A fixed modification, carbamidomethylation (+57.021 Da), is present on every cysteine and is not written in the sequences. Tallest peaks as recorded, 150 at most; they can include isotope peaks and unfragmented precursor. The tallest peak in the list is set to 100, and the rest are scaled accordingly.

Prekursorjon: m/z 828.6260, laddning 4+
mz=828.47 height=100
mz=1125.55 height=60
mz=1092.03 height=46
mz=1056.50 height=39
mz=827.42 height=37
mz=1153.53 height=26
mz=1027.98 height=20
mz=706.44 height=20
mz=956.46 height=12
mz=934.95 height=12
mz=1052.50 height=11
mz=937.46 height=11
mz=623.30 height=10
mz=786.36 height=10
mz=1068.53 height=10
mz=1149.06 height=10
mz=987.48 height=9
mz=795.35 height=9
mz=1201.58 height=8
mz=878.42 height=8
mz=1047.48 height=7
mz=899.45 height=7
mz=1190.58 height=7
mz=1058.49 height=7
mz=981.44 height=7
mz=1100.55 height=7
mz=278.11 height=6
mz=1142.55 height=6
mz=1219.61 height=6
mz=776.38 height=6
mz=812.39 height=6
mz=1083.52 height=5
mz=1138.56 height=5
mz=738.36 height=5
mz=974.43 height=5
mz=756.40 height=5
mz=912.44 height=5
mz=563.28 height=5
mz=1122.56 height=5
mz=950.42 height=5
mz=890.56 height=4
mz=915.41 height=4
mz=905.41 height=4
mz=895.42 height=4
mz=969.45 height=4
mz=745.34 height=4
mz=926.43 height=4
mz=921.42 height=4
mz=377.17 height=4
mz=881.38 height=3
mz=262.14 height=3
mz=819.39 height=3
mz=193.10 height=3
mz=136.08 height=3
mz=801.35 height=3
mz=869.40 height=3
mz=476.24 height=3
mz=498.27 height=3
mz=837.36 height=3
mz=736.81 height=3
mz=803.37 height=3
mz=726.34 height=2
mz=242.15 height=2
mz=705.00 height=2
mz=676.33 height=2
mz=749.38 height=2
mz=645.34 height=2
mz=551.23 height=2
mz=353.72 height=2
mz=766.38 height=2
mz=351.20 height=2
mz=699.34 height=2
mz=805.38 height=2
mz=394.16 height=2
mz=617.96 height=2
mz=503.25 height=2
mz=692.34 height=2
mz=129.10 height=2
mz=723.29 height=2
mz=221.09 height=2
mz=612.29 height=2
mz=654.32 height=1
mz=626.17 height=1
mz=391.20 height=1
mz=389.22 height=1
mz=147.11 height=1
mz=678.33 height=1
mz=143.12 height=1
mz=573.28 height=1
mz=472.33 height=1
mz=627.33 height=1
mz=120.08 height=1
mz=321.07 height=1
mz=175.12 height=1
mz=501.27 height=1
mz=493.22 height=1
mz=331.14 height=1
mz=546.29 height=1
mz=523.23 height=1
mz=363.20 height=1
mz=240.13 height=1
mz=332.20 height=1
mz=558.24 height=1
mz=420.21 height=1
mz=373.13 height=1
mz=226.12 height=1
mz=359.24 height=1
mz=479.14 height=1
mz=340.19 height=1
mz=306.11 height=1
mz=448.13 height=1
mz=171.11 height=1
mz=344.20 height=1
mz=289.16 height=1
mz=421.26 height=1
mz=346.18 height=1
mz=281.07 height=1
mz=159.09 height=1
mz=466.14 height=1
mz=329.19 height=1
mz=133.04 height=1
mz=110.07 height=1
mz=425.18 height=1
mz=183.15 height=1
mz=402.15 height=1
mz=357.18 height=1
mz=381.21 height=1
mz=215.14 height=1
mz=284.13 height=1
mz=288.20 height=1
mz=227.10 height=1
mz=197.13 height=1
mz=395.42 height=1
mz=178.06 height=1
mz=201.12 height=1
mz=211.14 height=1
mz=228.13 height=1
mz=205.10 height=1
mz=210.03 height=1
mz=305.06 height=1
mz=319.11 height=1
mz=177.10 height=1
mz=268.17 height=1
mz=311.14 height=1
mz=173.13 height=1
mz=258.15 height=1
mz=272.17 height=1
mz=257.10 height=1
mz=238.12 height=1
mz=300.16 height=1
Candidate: GYGLCCGTM[Oxidation]IAGWNEKDEKPELYFVDDK
Estimated confidence: confident
Molecular formula: C145H215N35O48S3
Theoretical neutral mass: 3310.4621 Da
Matched intensity: 38%
Bond coverage: 17 of 27
Precursor neutral mass: 3310.475 Da
Order not fixed by the main ion series: G1-Y2, C6-I10, N14-E18, P20-E21
Ions assigned: 1125.55 -> y(9) | 1092.03 -> y(18)^2 | 1056.50 -> y(17)^2 | 1027.98 -> y(16)^2 | 934.95 -> y(15)^2 | 623.30 -> y(5) | 786.36 -> y(6) | 1047.48 -> y(17)-18^2 | 899.45 -> y(7) | 278.11 -> b(3) | 1083.52 -> y(18)-17^2 | 974.43 -> y(24)^3 | 563.28 -> y(9)^2 | 926.43 -> y(15)-17^2 | 377.17 -> y(3) | 262.14 -> y(2) | 193.10 -> a(2) | 136.08 -> imm. Y | 869.40 -> y(14)-17^2 | 476.24 -> y(4) | 242.15 -> int(IAG) | 551.23 -> b(5) | 503.25 -> int(PELY) | 129.10 -> y(1)-18 | 221.09 -> b(2) | 391.20 -> b(4) | 147.11 -> y(1) | 143.12 -> int(GL-28) | 627.33 -> y(10)^2 | 120.08 -> imm. F | 321.07 -> int(CC) | 501.27 -> int(KDEK) | 331.14 -> int(GLC) | 363.20 -> a(4) | 240.13 -> int(EK-18) | 479.14 -> int(CCGT) | 340.19 -> int(PEL) | 306.11 -> int(GTM[Oxidation]) | 171.11 -> int(GL) | 159.09 -> imm. W | 466.14 -> int(CGTM[Oxidation]) | 133.04 -> imm. C(cam) | 227.10 -> int(PE) | 319.11 -> int(CGT) | 311.14 -> int(YF) | 258.15 -> int(EK)

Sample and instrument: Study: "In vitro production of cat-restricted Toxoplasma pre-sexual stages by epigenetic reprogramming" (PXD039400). Species in the dataset: Homo sapiens and Toxoplasma gondii RH. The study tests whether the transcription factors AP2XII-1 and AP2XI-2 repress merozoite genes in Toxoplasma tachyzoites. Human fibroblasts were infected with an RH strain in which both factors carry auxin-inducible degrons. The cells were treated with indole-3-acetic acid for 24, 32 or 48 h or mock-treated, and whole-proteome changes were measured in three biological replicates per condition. Experimental condition: strain: RH AP2XII-1 mAID / AP2XI-2 mAID; material: infected human foreskin fibroblast cells; genotype: AP2XII-1 and AP2XI-2 conditional double knockdown (auxin-inducible degron); treatment: indole-3-acetic acid (AP2 depletion); time: 48 h; medium: DMEM with 10% fetal bovine serum. Proteolysis was carried out with trypsin. For these measurements the instrument was Q Exactive HF.